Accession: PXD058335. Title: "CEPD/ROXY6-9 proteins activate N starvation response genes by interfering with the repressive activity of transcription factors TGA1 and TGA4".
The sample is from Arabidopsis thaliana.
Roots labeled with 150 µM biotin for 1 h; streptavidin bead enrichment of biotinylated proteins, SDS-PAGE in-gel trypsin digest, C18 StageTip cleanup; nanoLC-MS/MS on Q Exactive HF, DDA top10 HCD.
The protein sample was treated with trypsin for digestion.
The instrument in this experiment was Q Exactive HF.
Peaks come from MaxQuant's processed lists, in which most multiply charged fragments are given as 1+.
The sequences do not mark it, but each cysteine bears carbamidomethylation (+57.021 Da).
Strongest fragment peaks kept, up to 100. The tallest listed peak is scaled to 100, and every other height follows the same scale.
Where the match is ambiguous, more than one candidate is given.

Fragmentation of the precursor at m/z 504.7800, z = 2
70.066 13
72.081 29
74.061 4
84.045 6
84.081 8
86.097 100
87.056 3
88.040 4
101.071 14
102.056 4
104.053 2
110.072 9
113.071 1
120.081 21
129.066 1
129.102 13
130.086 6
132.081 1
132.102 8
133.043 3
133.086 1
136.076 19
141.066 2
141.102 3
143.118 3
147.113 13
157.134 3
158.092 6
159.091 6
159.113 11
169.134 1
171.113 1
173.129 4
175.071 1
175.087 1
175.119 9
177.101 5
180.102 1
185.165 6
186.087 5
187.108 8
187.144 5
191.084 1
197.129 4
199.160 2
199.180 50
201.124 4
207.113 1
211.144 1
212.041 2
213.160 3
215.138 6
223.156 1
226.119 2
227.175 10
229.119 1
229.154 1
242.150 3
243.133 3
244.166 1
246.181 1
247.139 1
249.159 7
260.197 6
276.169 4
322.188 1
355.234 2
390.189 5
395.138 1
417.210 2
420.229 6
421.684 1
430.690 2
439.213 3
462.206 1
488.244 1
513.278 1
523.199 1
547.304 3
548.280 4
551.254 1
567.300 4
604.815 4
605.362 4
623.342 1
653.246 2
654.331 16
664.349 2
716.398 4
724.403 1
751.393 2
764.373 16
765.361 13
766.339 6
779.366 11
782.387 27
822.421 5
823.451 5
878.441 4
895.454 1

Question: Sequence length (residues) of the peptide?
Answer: Residue count: 8.

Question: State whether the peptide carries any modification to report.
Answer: No, nothing to report.

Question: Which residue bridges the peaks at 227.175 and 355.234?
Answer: Gap: 128.059 | Match: glutamine (Q) | Residue mass: 128.059

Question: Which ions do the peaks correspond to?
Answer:
- 147.113: y1
- 260.197: y2
- 420.229: y3
- 567.300: y4
- 654.331: y5
- 782.387: y6
- 227.175: b2
- 355.234: b3
- 129.102: y1-H2O
- 130.086: y1-NH3
- 764.373: y6-H2O
- 765.361: y6-NH3
- 878.441: y7-NH3
- 199.180: a2
- 242.150: int. IQ
- 395.138: int. SFC
- 523.199: int. QSFC
- 84.045: immonium Q-NH3
- 84.081: immonium K-NH3
- 86.097: immonium L/I
- 101.071: immonium Q
- 120.081: immonium F
- 133.043: immonium C(cam)

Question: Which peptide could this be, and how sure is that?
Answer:
1. LIQSFCLK (confidence 0.99)

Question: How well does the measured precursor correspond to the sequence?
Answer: Calc. m/z 504.7810, error -1.9 ppm.